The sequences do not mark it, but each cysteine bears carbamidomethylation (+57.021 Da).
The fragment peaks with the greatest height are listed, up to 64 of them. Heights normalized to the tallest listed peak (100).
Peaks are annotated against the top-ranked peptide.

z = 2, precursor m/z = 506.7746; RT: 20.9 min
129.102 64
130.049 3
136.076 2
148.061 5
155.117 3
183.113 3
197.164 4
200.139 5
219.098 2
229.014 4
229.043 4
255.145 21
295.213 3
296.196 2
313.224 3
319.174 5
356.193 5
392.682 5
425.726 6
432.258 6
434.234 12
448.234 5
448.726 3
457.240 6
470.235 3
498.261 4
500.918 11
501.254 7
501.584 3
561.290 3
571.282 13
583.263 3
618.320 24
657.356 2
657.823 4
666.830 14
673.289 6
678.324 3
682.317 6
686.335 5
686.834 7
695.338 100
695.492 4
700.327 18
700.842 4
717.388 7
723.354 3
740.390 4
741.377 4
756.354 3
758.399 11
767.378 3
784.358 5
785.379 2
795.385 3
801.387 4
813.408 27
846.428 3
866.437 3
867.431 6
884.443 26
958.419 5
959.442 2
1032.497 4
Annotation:
m/z 255.145: y2
m/z 356.193: y3
m/z 470.235: y4
m/z 571.282: y5
m/z 700.327: y6
m/z 813.408: y7
m/z 884.443: y8
m/z 200.139: b2
m/z 313.224: b3
m/z 657.356: b6
m/z 758.399: b7
m/z 448.234: b8++
m/z 682.317: y6-H2O
m/z 866.437: y8-H2O
m/z 183.113: b2-NH3
m/z 295.213: b3-H2O
m/z 296.196: b3-NH3
m/z 740.390: b7-H2O
m/z 741.377: b7-NH3
m/z 498.261: precursor-NH3++
Ranked matches: {"KALETNTHV": "99%"}
Mods: none
Elemental formula: C43H73N13O15
Theoretical neutral mass: 1011.5349 Da
Backbone bonds with an ion: 8 of 8
Neutral mass: 1011.535 Da
Apparently also in the isolation window: KGGSRGEEVGELSRG (3+), giving y3 319.174, y4 432.258, y6 618.320, y7 717.388, b8 801.387, y8 846.428, y10 1032.497

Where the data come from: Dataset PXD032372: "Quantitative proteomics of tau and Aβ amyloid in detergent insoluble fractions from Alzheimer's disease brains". This one is from Homo sapiens. Experimental condition: material: frontal cortex; clinical group: Alzheimer's disease. Enzyme: Lys-N. MS instrument: Orbitrap Eclipse | fragmentation: HCD.